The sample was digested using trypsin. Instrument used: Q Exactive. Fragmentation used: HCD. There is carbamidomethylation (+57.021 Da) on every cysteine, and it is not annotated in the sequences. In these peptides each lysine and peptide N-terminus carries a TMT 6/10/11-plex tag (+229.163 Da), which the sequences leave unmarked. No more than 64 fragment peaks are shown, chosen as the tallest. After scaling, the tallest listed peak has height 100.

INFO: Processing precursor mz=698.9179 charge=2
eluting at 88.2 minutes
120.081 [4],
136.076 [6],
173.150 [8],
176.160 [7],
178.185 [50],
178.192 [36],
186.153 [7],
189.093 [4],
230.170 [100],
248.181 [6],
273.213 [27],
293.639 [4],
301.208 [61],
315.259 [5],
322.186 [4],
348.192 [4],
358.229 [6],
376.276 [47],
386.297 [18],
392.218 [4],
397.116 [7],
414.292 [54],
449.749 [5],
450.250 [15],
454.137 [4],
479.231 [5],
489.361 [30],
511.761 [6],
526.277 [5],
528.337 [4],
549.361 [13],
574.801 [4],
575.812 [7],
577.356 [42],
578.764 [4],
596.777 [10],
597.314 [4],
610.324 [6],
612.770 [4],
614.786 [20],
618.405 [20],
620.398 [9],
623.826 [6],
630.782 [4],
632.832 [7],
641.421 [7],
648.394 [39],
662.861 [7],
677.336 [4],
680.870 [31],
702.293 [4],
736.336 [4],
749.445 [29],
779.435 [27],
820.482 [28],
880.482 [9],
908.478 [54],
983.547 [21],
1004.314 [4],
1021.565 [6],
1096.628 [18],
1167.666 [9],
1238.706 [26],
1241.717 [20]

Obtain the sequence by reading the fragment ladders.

Precursor m/z 698.9179 at 2+ works out to 1395.821 Da neutral mass.

y ladder as read from the C-terminus, with water plus a proton (19.018) as the base:
y1 376.276: +357.258 = K(+229.16)
y2 489.361: +113.085 = L/I
y3 618.405: +129.044 = E
y4 749.445: +131.040 = M
y5 820.482: +71.037 = A
y6 983.547: +163.065 = Y
y7 1096.628: +113.081 = L/I
Going from the last y ion to the whole peptide (MH+): 300.20 = A with the terminal +229.16

b series (read from the N-terminus; start 1.007, a proton):
b1 301.208: +300.201 = A with the terminal +229.16
b2 414.292: +113.084 = L/I
b3 577.356: +163.064 = Y
b4 648.394: +71.038 = A
b5 779.435: +131.041 = M
b6 908.478: +129.043 = E
b7 1021.565: +113.087 = L/I
Mass difference, last b ion to MH+ minus H2O: 357.25 = K(+229.16)

Matched to ALYAMEIK, 1395.820 Da calc. Note that the steps do not separate L from I.

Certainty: confident, 99%
Assigned peaks:
136.076: Y immonium
230.170: tag ion
273.213: a1
301.208: b1
348.192: int. LYA
376.276: y1
386.297: a2
414.292: b2
479.231: int. LYAM
489.361: y2
549.361: a3
577.356: b3
618.405: y3
620.398: a4
648.394: b4
749.445: y4
779.435: b5
820.482: y5
880.482: a6
908.478: b6
983.547: y6
1021.565: b7
1096.628: y7